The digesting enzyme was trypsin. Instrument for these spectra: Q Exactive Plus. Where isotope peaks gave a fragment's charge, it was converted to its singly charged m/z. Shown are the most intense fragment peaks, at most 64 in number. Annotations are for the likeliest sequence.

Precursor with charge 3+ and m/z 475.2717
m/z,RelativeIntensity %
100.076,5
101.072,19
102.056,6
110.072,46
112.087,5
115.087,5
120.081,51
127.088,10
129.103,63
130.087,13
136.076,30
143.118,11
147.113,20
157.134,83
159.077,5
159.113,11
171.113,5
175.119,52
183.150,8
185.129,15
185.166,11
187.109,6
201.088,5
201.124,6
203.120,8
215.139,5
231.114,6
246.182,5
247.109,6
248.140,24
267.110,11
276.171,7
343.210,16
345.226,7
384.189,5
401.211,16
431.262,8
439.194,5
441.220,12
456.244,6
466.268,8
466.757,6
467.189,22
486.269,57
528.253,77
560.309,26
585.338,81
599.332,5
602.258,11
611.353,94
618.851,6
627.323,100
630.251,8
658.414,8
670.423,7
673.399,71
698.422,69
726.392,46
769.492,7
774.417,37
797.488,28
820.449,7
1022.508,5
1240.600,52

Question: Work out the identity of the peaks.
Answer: imm. E (102.056); imm. H (110.072); imm. R-NH3 (112.087); b2-NH3++ (127.088); y1+ (175.119); y3+ (441.220); b4+ (486.269); y4+ (528.253); b5+ (585.338); y5+ (627.323); a6+ (670.423); b6+ (698.422); y6+ (726.392); a7+ (769.492); b7+ (797.488)

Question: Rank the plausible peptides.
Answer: RLTDVLVVSHER
Posterior probability: 99%

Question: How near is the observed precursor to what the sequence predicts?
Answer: The computed m/z is 475.2720; the error is therefore -0.7 ppm.

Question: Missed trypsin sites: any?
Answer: Uncut after R1; total 1.